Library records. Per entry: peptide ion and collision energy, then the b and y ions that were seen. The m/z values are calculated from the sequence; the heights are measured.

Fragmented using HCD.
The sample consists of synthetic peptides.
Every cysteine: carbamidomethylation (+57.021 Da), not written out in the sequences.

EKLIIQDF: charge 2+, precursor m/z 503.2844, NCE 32
166.086 (100) [y1];
258.145 (13) [b2];
281.113 (34) [y2];
371.229 (30) [b3];
409.172 (8) [y3];
484.313 (24) [b4];
522.256 (4) [y4];
597.397 (8) [b5];
840.483 (10) [b7]

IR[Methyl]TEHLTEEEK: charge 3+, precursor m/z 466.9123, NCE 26
147.113 (20) [y1];
276.155 (38) [y2];
326.182 (97) [b5²⁺];
374.690 (10) [y6²⁺];
382.724 (42) [b6²⁺];
405.198 (7) [y3];
433.248 (27) [b7²⁺];
443.219 (16) [y7²⁺];
497.769 (34) [b8²⁺];
514.298 (31) [b4];
534.241 (18) [y4];
562.291 (100) [b9²⁺];
626.812 (48) [b10²⁺];
635.288 (95) [y5];
651.357 (77) [b5];
748.372 (49) [y6];
764.441 (12) [b6]

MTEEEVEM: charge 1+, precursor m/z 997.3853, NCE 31
233.095 (52) [b2];
279.101 (12) [y2];
362.138 (42) [b3];
491.181 (98) [b4];
620.223 (100) [b5];
719.292 (20) [b6]

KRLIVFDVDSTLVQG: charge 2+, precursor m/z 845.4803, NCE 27
204.098 (49) [y2];
303.166 (27) [y3];
416.250 (3) [y4];
511.371 (11) [b4];
543.819 (5) [b9²⁺];
587.335 (5) [b10²⁺];
610.440 (16) [b5];
637.859 (38) [b11²⁺];
694.401 (84) [b12²⁺];
743.935 (100) [b13²⁺];
757.508 (5) [b6];
807.964 (51) [b14²⁺];
872.535 (19) [b7];
971.604 (11) [b8];
1086.631 (22) [b9];
1173.663 (5) [b10];
1274.710 (11) [b11];
1387.794 (41) [b12];
1486.863 (54) [b13]

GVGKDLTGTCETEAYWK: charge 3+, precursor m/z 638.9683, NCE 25
147.113 (39) [y1];
157.097 (31) [b2];
333.192 (42) [y2];
399.195 (7) [y6²⁺];
415.224 (10) [b9²⁺];
457.241 (5) [b5];
495.240 (5) [b10²⁺];
496.255 (30) [y3];
543.732 (47) [y8²⁺];
559.761 (6) [b11²⁺];
567.293 (51) [y4];
570.325 (22) [b6];
594.255 (16) [y9²⁺];
610.285 (13) [b12²⁺];
671.372 (30) [b7];
674.806 (9) [b13²⁺];
696.335 (44) [y5];
728.394 (38) [b8];
797.383 (100) [y6];
829.441 (46) [b9];
879.904 (76) [y15²⁺];
926.425 (96) [y7];
989.472 (9) [b10];
1086.456 (41) [y8];
1118.515 (5) [b11];
1187.504 (5) [y9];
1244.525 (8) [y10]

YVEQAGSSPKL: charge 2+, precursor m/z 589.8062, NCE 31
260.197 (9) [y2];
263.139 (33) [b2];
357.250 (28) [y3];
392.182 (7) [b3];
444.282 (9) [y4];
520.240 (5) [b4];
588.335 (25) [y6];
659.372 (39) [y7];
787.431 (16) [y8];
916.473 (100) [y9];
1015.542 (14) [y10]

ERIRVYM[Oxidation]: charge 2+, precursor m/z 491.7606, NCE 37
166.053 (75) [y1];
278.172 (92) [b4²⁺];
286.151 (33) [b2];
327.706 (33) [b5²⁺];
329.117 (33) [y2];
409.238 (100) [b6²⁺];
427.239 (33) [y6²⁺];
584.286 (17) [y4];
697.370 (33) [y5];
817.468 (33) [b6]